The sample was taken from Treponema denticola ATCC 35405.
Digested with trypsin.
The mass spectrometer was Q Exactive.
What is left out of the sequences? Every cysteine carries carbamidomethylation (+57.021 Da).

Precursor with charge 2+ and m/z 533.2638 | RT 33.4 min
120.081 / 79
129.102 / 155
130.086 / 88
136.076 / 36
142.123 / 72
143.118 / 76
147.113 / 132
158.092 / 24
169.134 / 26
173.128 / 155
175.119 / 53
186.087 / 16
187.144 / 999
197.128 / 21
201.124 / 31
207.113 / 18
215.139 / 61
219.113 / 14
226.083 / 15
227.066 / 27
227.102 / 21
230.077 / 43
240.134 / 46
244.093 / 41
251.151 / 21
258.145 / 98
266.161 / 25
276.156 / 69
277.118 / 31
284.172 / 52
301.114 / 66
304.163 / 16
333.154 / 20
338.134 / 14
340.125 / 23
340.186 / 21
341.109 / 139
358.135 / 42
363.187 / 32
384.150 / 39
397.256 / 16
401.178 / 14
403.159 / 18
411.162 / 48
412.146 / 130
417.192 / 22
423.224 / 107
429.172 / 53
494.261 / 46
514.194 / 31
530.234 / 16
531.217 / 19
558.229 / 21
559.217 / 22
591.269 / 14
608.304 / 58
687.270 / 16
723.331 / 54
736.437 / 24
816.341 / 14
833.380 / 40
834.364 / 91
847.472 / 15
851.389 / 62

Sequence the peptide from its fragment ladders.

The neutral mass calculated from the precursor m/z 533.2638 and charge 2+ is 1064.513 Da.

Series: y; read from: C-terminus; start: water plus a proton (19.018):
y1 147.113: +128.095 = K
y2 276.156: +129.043 = E
y3 423.224: +147.068 = F
y4 494.261: +71.037 = A
y5 608.304: +114.043 = N
y6 723.331: +115.027 = D
y7 851.389: +128.058 = Q
Between the last y ion and the whole peptide (MH+): 214.13 = tentatively L/I + T, order unknown

What the steps support is <214.13>QDNAFEK; they leave the rest open.

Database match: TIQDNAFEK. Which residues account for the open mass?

Gap 214.13 -> TI (214.132)
Whole peptide: calculated 1064.514 Da, measured 1064.513.

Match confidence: 0.99
Fragment matches: 187.144 = a2, 129.102 = y1-H2O, 147.113 = y1, 423.224 = y3, 258.145 = y2-H2O, 834.364 = y7-NH3, 130.086 = y1-NH3, 120.081 = Imm-F, 276.156 = y2, 301.114 = DNA internal, 851.389 = y7, 215.139 = b2, 608.304 = y5, 723.331 = y6, 429.172 = QDNA internal, 494.261 = y4, 230.077 = DN internal, 358.135 = QDN internal, 244.093 = QD internal, 833.380 = y7-H2O, 277.118 = FE internal, 158.092 = NA-CO internal, 417.192 = y7-H2O^2, 197.128 = b2-H2O, 333.154 = NAF internal, 186.087 = NA internal, 219.113 = AF internal